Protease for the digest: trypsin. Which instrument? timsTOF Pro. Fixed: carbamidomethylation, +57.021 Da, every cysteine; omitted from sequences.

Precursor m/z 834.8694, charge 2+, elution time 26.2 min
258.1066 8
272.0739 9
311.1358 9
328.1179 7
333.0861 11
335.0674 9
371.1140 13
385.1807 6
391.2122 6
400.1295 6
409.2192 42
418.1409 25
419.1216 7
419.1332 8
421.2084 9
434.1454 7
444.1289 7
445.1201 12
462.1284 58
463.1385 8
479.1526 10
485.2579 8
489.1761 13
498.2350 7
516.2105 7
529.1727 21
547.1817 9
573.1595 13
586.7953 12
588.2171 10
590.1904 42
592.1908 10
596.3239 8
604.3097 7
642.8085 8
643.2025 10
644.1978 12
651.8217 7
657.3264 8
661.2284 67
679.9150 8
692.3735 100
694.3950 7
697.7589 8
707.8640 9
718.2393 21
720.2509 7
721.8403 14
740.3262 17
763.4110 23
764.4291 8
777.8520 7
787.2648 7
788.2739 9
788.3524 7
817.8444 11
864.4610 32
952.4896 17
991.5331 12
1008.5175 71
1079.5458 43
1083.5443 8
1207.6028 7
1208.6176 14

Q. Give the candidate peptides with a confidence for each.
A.
#1 (+43.01)-ECEQAGSTAPSVFSR | high

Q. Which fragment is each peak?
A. internal EQ 258.11, b2+ 333.09, y3-H2O+ 391.21, internal CEQ-H2O 400.13, y3+ 409.22, internal CEQ 418.14, internal SVFS 421.21, b3+ 462.13, internal CEQA 489.18, b4-NH3+ 573.16, b4+ 590.19, y12++ 604.31, b5-H2O+ 643.20, b5-NH3+ 644.20, b5+ 661.23, y6+ 692.37, b6+ 718.24, y14-NH3++ 740.33, y7+ 763.41, b7-H2O+ 787.26, y8+ 864.46, y10+ 1008.52, y11+ 1079.55, y12+ 1207.60

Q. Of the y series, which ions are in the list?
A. y3, y6, y7, y8, y10, y11 and y12.

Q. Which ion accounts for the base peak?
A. At m/z 692.3735 the ion is y6+, which denotes the last 6 residues (PSVFSR), charge 1+.

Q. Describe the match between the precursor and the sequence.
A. The theoretical value, m/z 834.8678, yields a relative error of +2.0 ppm.